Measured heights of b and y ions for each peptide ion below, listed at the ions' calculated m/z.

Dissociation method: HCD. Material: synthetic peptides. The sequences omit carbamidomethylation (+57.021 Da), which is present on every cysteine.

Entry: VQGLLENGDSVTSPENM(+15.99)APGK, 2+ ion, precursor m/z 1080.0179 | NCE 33
147.113:9 = y1
204.134:16 = y2
228.134:41 = b2
285.156:91 = b3
301.187:100 = y3
372.224:27 = y4
398.240:28 = b4
511.324:7 = b5
519.260:12 = y5
633.302:16 = y6
640.366:6 = b6
754.409:1 = b7
762.345:3 = y7
811.431:2 = b8
859.398:51 = y8
926.458:2 = b9
946.430:22 = y9
966.454:2 = y19++
1013.490:2 = b10
1047.478:25 = y10
1112.558:1 = b11
1146.546:5 = y11
1233.578:9 = y12
1300.638:1 = b13
1348.605:3 = y13
1397.691:1 = b14
1405.626:9 = y14
1519.669:7 = y15
1648.712:5 = y16
1761.796:2 = y17

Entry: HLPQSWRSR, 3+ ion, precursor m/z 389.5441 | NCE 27
175.119:14 = y1
251.150:23 = b2
262.151:1 = y2
346.185:2 = y5++
410.215:3 = y6++
458.741:100 = y7++
515.283:23 = y8++
691.363:2 = y5
905.474:2 = b7

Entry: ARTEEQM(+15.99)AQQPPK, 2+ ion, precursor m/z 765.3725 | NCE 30
147.113:1 = y1
228.146:1 = b2
244.166:10 = y2
341.218:100 = y3
458.236:4 = b4
467.208:2 = b8++
469.277:2 = y4
531.238:5 = b9++
587.278:5 = b5
595.267:10 = b10++
643.793:1 = b11++
668.373:1 = y6
715.337:2 = b6
862.372:2 = b7
933.409:4 = b8
943.467:2 = y8
1061.468:11 = b9
1189.527:59 = b10

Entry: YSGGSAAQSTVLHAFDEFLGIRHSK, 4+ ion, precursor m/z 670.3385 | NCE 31
147.113:28 = y1
234.145:11 = y2
251.103:90 = b2
479.285:11 = y8++
527.305:13 = y4
543.806:11 = y9++
557.298:10 = y14+++
653.015:27 = y17+++
695.701:17 = y18+++
697.410:43 = y6
710.373:39 = y12++
719.380:65 = y19+++
743.059:53 = y20+++
772.069:25 = y21+++
778.902:66 = y13++
791.077:20 = y22+++
810.084:69 = y23+++
835.444:72 = y14++
839.094:37 = y24+++
884.978:38 = y15++
935.502:41 = y16++
957.563:16 = y8
979.018:100 = y17++
1043.047:63 = y18++
1078.566:59 = y19++
1086.605:19 = y9

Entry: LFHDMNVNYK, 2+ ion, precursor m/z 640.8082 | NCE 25
147.113:4 = y1
310.176:5 = y2
398.219:10 = b3
424.219:5 = y3
510.732:100 = y8++
584.266:17 = y9++
768.371:6 = y6
857.397:3 = b7
883.398:21 = y7
971.440:5 = b8
1020.457:13 = y8

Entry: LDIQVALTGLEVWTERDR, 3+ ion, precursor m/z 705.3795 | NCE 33
175.119:14 = y1
229.118:19 = b2
290.146:1 = y2
342.202:8 = b3
446.247:2 = y3
470.261:7 = b4
481.246:4 = y7++
545.767:1 = y8++
569.329:4 = b5
602.309:2 = y9++
630.820:13 = y10++
640.366:1 = b6
681.344:21 = y11++
737.886:27 = y12++
773.405:100 = y13++
822.939:81 = y14++
886.968:43 = y15++
943.510:11 = y16++
961.485:1 = y7
1001.024:11 = y17++

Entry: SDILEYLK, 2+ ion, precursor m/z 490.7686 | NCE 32
147.113:17 = y1
203.066:34 = b2
260.197:19 = y2
316.150:19 = b3
333.197:1 = y5++
389.739:3 = y6++
423.260:27 = y3
429.234:2 = b4
552.303:46 = y4
558.277:1 = b5
665.387:100 = y5
721.340:1 = b6
778.471:44 = y6
893.498:11 = y7